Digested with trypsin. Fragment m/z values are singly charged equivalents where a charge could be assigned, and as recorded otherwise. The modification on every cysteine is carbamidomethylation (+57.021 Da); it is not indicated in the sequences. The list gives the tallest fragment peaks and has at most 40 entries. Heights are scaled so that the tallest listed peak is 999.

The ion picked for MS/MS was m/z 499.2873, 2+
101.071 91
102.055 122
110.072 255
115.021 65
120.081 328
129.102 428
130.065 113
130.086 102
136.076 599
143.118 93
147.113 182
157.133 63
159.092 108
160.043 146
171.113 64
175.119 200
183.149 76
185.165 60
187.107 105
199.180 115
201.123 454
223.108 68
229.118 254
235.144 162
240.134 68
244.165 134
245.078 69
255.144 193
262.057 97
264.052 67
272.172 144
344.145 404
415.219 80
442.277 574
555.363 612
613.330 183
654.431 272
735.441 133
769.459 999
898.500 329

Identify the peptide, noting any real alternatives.
1. VEDVLGLPR (0.99)

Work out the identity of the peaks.
y1 (175.12), y2 (272.17), y4 (442.28), y5 (555.36), y6 (654.43), y7 (769.46), y8 (898.50), b2 (229.12), b3 (344.15), y2-NH3 (255.14), a2 (201.12), int(LG-CO) (143.12), int(LG) (171.11), int(ED) (245.08), Imm-E (102.06)